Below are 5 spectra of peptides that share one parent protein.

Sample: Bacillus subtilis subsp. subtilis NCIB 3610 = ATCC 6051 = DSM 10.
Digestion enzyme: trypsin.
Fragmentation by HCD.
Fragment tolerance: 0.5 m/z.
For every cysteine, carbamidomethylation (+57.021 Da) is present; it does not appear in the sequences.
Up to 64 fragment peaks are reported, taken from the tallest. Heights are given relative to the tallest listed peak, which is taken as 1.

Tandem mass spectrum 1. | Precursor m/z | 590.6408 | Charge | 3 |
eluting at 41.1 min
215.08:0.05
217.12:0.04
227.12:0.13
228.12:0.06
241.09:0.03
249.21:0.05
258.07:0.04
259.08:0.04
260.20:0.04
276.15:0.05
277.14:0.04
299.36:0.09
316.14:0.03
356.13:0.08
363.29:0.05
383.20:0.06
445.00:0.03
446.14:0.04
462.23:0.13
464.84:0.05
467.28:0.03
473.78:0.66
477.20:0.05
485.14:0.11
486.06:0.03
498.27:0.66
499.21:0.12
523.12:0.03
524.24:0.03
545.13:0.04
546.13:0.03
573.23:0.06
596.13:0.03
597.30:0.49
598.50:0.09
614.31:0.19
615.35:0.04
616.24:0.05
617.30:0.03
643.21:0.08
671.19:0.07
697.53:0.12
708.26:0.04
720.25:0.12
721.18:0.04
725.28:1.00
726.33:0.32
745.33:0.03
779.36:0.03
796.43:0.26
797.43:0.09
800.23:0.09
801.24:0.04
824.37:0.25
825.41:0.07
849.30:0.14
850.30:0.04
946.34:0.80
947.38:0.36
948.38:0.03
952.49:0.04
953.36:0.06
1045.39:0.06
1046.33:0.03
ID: RILDVQVPEEEWEK
Match confidence: 0.99
Assigned peaks: 725.28 (b6), 946.34 (y7), 498.27 (b4), 473.78 (y7 2+), 597.30 (b5), 947.38 (y7 13C), 726.33 (b6 13C), 796.43 (a7), 824.37 (b7), 849.30 (y6), 462.23 (y3), 720.25 (y5), 499.21 (b4 13C), 598.50 (b5 13C), 299.36 (b5 2+), 825.41 (b7 13C), 573.23 (y4-H2O), 383.20 (b3), 1045.39 (y8), 276.15 (y2), 258.07 (y2-H2O), 850.30 (y6 13C), 721.18 (y5 13C), 523.12 (y8 2+), 1046.33 (y8 13C)

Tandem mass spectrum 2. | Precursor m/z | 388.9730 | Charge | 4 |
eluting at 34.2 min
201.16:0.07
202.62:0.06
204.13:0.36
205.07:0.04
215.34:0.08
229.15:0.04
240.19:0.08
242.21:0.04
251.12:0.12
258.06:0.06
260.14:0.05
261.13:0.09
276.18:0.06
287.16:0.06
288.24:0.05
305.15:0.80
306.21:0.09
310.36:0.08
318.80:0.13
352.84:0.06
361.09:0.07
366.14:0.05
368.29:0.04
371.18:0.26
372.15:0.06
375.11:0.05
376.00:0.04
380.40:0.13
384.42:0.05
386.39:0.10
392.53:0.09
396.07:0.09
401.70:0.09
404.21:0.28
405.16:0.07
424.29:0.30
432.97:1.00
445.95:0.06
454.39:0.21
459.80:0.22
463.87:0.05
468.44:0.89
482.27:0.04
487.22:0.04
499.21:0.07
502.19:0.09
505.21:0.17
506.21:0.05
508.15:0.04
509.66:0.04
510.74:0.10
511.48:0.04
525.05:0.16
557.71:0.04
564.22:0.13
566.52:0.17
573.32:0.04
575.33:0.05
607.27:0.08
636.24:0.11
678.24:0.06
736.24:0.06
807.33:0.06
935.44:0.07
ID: KEGALHLDALTVTGK
Match confidence: 0.99
Assigned peaks: 432.97 (b8 2+), 468.44 (b9 2+), 305.15 (y3), 204.13 (y2), 404.21 (y4), 505.21 (y5), 566.52 (b11-H2O 2+), 525.05 (b10 2+), 318.80 (b6 2+), 636.24 (b6), 240.19 (b2-H2O), 405.16 (y4 13C), 499.21 (b5), 935.44 (b9), 202.62 (y4 2+), 258.06 (b2), 506.21 (y5 13C), 482.27 (b5-NH3), 487.22 (y5-H2O)

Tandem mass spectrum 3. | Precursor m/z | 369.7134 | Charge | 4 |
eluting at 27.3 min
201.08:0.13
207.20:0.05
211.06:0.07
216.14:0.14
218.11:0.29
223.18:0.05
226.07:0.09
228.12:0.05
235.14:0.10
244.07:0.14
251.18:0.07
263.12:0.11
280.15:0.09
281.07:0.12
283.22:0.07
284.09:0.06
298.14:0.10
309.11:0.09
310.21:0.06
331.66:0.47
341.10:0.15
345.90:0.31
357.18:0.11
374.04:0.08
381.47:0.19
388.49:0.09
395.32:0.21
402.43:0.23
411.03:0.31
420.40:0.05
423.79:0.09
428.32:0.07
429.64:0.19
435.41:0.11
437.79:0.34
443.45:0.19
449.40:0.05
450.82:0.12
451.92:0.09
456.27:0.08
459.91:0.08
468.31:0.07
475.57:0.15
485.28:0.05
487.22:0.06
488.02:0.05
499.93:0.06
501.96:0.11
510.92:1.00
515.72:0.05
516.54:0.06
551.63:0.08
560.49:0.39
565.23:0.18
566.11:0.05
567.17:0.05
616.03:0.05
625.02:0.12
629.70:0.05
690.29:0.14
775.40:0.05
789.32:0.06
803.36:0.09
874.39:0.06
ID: INEVAERVPHLAK
Match confidence: 0.99
Assigned peaks: 510.92 (y9 2+), 560.49 (y10 2+), 411.03 (y7 2+), 218.11 (y2), 565.23 (y5), 475.57 (y8 2+), 341.10 (y9 3+), 201.08 (y2-NH3), 625.02 (y11 2+), 357.18 (b3), 374.04 (y10 3+), 456.27 (b4 or b8 2+), 468.31 (y4), 283.22 (y5 2+), 211.06 (b2-NH3), 566.11 (y5 13C), 228.12 (b2)

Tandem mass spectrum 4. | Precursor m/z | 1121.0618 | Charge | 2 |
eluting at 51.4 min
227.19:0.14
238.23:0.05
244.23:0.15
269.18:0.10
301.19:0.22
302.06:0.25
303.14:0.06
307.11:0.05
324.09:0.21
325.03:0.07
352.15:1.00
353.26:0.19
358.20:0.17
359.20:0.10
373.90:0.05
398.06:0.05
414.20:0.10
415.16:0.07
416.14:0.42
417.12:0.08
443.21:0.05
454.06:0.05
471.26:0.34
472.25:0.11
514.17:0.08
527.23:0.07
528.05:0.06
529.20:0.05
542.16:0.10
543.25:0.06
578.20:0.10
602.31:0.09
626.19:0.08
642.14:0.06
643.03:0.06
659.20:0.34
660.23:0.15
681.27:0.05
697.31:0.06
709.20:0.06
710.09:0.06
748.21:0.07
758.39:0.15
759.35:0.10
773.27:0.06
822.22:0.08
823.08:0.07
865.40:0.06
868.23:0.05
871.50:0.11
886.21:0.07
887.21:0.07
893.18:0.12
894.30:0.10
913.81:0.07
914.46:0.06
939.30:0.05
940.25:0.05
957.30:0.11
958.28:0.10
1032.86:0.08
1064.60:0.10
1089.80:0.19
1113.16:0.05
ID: GGPGM(ox)PEMLAPTSQIVGMGLGPK
Match confidence: 0.95
Assigned peaks: 416.14 (b5), 471.26 (y5), 659.20 (y7), 301.19 (y3), 660.23 (y7 13C), 244.23 (y2), 758.39 (y8), 472.25 (y5 13C), 957.30 (b10), 871.50 (y9), 414.20 (y4), 759.35 (y8 13C), 269.18 (b4), 602.31 (y6), 417.12 (b5 13C), 886.21 (b9), 642.14 (b7), 773.27 (b8), 398.06 (b5-H2O), 939.30 (b10-H2O)

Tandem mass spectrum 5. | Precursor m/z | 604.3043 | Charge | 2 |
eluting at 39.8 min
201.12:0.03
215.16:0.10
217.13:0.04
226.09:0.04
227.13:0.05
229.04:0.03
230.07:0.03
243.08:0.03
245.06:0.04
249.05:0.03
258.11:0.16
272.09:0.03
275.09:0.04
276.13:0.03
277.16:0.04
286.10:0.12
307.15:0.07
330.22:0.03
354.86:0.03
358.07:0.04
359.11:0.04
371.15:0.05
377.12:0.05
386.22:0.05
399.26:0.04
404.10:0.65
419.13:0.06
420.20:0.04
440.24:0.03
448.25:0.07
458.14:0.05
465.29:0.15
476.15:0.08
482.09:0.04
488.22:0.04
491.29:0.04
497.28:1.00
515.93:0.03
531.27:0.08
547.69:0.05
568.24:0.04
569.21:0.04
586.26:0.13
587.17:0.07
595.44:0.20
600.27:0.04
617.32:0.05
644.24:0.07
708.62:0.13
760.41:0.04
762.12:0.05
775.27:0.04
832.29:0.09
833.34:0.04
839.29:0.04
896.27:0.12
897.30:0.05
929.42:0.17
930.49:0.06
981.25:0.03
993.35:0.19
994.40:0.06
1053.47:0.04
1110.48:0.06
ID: ITPGMLM(ox)AAMR
Match confidence: 0.99
Assigned peaks: 497.28 (y9 2+), 993.35 (y9), 708.62 (y6), 896.27 (y8), 215.16 (b2), 448.25 (y4), 994.40 (y9 13C), 897.30 (y8 13C), 377.12 (y3), 359.11 (y3-H2O), 760.41 (b7), 839.29 (y7)

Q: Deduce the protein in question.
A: Dihydroxy-acid dehydratase (ilvD, P51785).

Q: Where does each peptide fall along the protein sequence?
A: ITPGMLMAAMR (125-135), INEVAERVPHLAK (294-306), KEGALHLDALTVTGK (334-348), GGPGMPEMLAPTSQIVGMGLGPK (441-463), RILDVQVPEEEWEK (510-523).

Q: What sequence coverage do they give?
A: The peptides cover 76 of the 558 residues, i.e. 14%.